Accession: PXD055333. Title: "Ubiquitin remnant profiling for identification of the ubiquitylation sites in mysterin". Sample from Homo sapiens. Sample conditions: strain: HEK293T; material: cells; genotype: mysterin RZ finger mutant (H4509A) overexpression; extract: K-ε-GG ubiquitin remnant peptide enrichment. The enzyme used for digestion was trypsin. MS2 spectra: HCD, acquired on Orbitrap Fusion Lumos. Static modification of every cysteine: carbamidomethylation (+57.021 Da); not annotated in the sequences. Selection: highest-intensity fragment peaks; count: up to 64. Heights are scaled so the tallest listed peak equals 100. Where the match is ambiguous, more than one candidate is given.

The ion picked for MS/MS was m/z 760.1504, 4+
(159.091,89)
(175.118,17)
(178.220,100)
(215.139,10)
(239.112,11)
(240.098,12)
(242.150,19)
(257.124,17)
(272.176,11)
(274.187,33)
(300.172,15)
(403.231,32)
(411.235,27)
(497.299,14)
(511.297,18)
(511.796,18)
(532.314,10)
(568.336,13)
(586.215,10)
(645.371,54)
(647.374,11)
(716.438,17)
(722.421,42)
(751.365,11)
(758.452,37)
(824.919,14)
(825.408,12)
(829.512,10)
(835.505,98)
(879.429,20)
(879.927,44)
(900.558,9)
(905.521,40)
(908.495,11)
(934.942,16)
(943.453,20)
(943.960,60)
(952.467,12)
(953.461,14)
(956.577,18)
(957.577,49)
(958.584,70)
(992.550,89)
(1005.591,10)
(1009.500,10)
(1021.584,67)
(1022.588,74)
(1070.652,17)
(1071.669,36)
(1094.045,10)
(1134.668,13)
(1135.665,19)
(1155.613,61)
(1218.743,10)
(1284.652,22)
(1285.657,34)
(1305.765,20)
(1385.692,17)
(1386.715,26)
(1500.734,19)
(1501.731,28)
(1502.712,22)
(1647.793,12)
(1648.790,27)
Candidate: APK[GG]PTLLWLQQFDTEYSFLK[GG]EVR
Confidence in the match: leaning
Neutral mass: 3036.572 Da
Fragment matches: 835.505 = b7, 159.091 = immonium W, 992.550 = y7, 1022.588 = b8 13C, 1021.584 = b8, 1155.613 = y8, 943.960 = y14-NH3²⁺, 645.371 = y4, 879.927 = y13-NH3²⁺, 722.421 = b6, 905.521 = y6, 758.452 = y5, 1285.657 = y9 13C, 274.187 = y2, 403.231 = y3, 1501.731 = y11 13C, 411.235 = b3, 1284.652 = y9, 879.429 = y13-H2O²⁺, 943.453 = y14-H2O²⁺, 1500.734 = y11, 242.150 = int LQ, 511.796 = b8²⁺ 13C, 511.297 = b8²⁺, 1385.692 = y10, 257.124 = int QQ, 175.118 = y1, 300.172 = int LW, 1134.668 = b9, 1647.793 = y12, 952.467 = y14²⁺, 272.176 = int LW-CO, 215.139 = int TL